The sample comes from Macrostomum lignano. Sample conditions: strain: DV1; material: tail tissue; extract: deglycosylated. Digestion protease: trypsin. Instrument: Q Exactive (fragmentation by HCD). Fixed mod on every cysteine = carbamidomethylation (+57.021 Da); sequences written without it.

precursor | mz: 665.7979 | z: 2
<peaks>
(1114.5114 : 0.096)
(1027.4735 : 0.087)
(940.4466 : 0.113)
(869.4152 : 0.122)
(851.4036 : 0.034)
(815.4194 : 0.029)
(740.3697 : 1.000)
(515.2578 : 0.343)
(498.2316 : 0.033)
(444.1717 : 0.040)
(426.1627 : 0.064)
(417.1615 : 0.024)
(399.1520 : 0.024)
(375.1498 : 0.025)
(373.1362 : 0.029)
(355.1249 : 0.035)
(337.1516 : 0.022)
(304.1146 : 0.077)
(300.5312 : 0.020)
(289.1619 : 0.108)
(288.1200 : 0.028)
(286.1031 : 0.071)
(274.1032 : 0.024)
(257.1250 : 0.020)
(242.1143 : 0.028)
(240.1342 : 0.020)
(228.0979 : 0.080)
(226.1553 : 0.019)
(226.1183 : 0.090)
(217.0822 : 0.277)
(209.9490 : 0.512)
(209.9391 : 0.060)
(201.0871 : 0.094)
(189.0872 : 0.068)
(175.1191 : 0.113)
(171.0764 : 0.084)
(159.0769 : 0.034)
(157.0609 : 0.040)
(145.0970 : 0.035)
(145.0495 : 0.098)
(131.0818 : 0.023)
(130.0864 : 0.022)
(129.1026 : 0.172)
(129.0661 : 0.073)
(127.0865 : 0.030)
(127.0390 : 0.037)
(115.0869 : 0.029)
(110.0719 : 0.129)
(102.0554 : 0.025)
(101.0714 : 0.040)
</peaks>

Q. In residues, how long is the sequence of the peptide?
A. Peptide length = 12 residues.

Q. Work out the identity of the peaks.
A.
175.1191  y1 +R
289.1619  y2 +N
515.2578  y4 +PE
740.3697  y6 +PQ
869.4152  y7 +E
940.4466  y8 +A
1027.4735  y9 +S
1114.5114  y10 +S
217.0822  b2 +TD
304.1146  b3 +S
498.2316  y4-17
851.4036  y7-18
286.1031  b3-18
373.1362  b4-18
444.1717  b5-18
189.0872  a2
131.0818  int. SA-28
159.0769  int. SA
201.0871  int. AE
226.1183  int. PQ
288.1200  int. SAE
375.1498  int. SSAE
101.0714  Imm-Q
102.0554  Imm-E

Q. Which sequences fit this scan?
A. TDSSAEPQPENR
Confidence: high
Runners-up: none in contention

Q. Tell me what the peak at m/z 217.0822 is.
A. The peak at m/z 217.0822 is assigned to b2, which represents the first 2 residues (TD), charge 1+.